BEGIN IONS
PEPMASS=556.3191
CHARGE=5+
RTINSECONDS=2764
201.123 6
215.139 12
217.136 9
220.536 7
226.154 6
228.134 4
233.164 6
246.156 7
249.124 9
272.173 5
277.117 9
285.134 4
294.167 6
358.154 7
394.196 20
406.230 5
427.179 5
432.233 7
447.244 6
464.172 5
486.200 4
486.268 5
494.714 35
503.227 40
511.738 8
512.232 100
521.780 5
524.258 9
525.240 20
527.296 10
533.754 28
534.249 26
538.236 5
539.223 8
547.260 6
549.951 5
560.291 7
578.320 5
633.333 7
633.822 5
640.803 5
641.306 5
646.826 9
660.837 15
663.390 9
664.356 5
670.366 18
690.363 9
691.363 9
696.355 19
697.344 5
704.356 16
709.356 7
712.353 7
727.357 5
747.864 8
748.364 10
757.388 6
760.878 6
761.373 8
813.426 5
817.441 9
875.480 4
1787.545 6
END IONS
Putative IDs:
#1 HRPGELKPLPTVLPSIHQLHPASPR	90%
Modified residues: none
Formula: C126H205N39O32
Theoretical neutral mass: 2776.5613 Da
Precursor error: -0.8 ppm
Share of listed intensity explained: 12%
Bonds covered: 10 of 24
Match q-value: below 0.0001
Protein's organism: Homo sapiens
Measured neutral mass: 2776.559 Da
Order not fixed by the main ion series: H1-R2, P3-L6, K7-L9, P10-V12, P14-S15, H17-L19, P21-S23, P24-R25
Peak annotations: {"y12²⁺": 670.37, "y5": 527.30, "b6": 690.36, "b12²⁺": 663.39, "b2": 294.17, "y12³⁺": 447.24, "y6": 664.36, "y10²⁺": 578.32, "y9²⁺": 521.78, "y2": 272.17, "y16²⁺": 875.48}

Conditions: The biological source of the sample is Homo sapiens. Sample conditions: strain: HEK293; material: cell lysate; extract: GFP-Trap affinity pull-down. The peptides come from proteins digested with trypsin. Spectra from Q Exactive HF-X, fragmentation method HCD.